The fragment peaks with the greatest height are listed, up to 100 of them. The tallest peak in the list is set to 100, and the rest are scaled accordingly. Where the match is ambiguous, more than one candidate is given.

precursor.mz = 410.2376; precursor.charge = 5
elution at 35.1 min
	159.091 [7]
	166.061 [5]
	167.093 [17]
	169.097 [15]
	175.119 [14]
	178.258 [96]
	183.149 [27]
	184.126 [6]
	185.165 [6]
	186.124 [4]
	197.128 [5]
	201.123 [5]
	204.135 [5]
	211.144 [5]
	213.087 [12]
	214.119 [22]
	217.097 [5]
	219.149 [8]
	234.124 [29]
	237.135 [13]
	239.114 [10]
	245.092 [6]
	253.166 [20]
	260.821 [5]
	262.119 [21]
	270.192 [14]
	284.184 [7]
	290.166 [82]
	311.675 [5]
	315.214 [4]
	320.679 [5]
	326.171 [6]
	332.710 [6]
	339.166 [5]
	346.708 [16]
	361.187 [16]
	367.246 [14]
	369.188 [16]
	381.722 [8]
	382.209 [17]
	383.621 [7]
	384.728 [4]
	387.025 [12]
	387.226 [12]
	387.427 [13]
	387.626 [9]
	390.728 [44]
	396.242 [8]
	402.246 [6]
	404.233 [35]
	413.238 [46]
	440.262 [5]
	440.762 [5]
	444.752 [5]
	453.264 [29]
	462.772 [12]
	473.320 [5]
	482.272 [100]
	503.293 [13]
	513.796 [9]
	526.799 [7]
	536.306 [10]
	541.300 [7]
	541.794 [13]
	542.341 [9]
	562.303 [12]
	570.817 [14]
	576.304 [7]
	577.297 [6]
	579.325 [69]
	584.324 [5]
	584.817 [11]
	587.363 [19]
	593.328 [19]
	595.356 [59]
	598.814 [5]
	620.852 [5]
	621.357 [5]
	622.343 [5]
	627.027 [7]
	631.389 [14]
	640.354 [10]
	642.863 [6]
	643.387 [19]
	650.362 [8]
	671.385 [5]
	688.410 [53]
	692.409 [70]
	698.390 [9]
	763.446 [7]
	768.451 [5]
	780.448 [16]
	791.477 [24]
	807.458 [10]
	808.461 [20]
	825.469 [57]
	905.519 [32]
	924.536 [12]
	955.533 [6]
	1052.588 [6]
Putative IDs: none found

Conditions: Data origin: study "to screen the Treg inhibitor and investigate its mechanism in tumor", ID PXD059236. Species of origin: Homo sapiens. The sample: strain: HEK293T expressing RUNX1-Clu-Myc; genotype: overexpression of RUNX1-Clu-Myc; treatment: MG132 then Lanatoside C; dose: MG132 5 µM; time: MG132 1 h, then Lanatoside C 6 h. Peptides were produced with trypsin as the protease. MS instrument: Orbitrap Fusion Lumos | fragmentation: HCD.